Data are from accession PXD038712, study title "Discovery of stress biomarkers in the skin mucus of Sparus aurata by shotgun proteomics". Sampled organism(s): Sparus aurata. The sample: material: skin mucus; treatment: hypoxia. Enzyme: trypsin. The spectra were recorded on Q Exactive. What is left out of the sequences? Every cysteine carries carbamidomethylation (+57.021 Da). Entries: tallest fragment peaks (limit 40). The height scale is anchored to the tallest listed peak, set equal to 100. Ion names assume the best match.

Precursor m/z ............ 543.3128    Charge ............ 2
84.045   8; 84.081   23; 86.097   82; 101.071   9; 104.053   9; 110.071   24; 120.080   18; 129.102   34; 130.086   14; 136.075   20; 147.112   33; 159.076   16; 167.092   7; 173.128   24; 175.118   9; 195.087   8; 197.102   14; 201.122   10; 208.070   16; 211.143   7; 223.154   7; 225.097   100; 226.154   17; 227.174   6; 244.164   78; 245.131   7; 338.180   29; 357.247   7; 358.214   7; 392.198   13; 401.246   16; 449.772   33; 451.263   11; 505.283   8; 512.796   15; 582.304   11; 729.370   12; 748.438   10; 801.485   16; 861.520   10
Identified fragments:
147.112	y_1 +K
244.164	y_2 +P
357.247	y_3 +L
748.438	y_6 +LMF
861.520	y_7 +I
225.097	b_2 +SH
338.180	b_3 +I
451.263	b_4 +L
582.304	b_5 +M
729.370	b_6 +F
129.102	y_1-H2O
130.086	y_1-NH3
226.154	y_2-H2O
197.102	a_2
211.143	internal LP
227.174	internal IL
245.131	internal LM
358.214	internal ILM
392.198	internal LMF
505.283	internal ILMF
84.081	imm(K-NH3)
86.097	imm(L/I)
104.053	imm(M)
110.071	imm(H)
120.080	imm(F)
Top candidate: SHILMFLPK
Conf.: secure, 99%
PTMs: none | Elemental formula: C52H84N12O11S | Calculated monoisotopic mass: 1084.6103 Da | Error: +0.7 ppm | Share of listed intensity explained: 73% | Bonds covered: 7 of 8 | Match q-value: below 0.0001 | Protein's organism: Sparus aurata | Residues the ladder does not order: S1-H2